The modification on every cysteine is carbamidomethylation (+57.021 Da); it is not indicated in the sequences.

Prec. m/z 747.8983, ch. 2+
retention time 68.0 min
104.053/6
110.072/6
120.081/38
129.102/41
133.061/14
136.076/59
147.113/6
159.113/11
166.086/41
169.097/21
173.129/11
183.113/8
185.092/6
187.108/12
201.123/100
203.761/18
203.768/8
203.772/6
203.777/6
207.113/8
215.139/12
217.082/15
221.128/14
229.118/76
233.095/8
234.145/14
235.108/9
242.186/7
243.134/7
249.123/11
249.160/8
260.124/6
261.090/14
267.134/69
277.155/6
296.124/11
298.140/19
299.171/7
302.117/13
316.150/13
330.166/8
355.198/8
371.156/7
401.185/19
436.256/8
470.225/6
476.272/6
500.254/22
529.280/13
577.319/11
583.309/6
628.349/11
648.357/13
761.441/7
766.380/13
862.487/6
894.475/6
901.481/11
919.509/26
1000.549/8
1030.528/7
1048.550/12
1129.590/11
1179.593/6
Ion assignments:
104.05  imm. M
120.08  imm. F
166.09  y1
201.12  a2
229.12  b2
249.12  y2-H2O
260.12  int(TGT)
267.13  y2
299.17  int(KP(+15.99)G)
302.12  int(P(+15.99)GM)
330.17  b3
401.19  int(P(+15.99)GMV)
470.23  b5-H2O
500.25  int(P(+15.99)GMVV)
766.38  y7
894.48  y8
1030.53  b10
1129.59  b11
Candidates, best first:
1) VETGTLKP(+15.99)GMVVTF, fair, 65%
2) VETGTLKPGM(+15.99)VVTF, speculative, 35%

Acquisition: Proteins were subjected to digestion with trypsin. Spectra were acquired on Q Exactive.